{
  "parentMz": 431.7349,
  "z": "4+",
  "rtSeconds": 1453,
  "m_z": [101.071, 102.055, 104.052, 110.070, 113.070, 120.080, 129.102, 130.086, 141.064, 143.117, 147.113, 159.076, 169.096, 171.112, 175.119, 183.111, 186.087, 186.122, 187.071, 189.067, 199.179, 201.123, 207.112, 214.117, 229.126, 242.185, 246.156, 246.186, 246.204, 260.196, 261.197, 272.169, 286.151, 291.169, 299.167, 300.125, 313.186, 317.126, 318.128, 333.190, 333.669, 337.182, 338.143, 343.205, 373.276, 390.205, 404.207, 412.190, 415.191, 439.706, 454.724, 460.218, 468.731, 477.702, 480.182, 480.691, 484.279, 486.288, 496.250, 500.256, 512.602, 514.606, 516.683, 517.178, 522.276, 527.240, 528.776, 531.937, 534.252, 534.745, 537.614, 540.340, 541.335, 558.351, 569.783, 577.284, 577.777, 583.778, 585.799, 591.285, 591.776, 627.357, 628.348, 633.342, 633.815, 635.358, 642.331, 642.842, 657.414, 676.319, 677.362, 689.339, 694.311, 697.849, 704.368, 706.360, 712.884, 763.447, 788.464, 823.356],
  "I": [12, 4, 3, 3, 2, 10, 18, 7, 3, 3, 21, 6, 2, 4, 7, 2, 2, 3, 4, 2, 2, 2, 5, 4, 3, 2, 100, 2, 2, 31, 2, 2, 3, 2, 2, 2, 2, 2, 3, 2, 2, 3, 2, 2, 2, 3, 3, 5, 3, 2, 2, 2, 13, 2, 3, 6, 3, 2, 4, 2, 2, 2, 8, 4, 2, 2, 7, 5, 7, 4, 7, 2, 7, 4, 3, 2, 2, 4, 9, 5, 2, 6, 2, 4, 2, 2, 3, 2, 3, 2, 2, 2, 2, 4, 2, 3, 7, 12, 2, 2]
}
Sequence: LGEGNKAHEMVQGLLK [0.99]
Elemental formula: C74H126N22O23S
Share of listed intensity explained: 35%
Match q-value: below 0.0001
Taxon: Akkermansia muciniphila
Observed mass: 1722.910 Da
Order not fixed by the main ion series: G4-N5, K6-H8, Q12-G13
Peak annotations:
mz,ion
101.071,imm. Q
102.055,imm. E
104.052,imm. M
110.070,imm. H
129.102,y1-H2O
130.086,y1-NH3
143.117,a2
147.113,y1
171.112,b2
242.185,y2-H2O
260.196,y2
299.167,internal QGL
338.143,internal AHE
373.276,y3
404.207,b8(2+)
460.218,b9-NH3(2+)
468.731,b9(2+)
534.252,b10(2+)
537.614,y15(3+)
541.335,y5-NH3
558.351,y5
583.778,b11(2+)
627.357,y11(2+)
676.319,b13(2+)
704.368,y13-NH3(2+)
712.884,y13(2+)
788.464,y7

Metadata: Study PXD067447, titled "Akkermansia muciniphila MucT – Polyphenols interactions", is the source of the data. The sample was sourced from Akkermansia muciniphila ATCC BAA-835. The protease used was trypsin. Acquisition details: instrument Orbitrap Exploris 480, fragmentation HCD.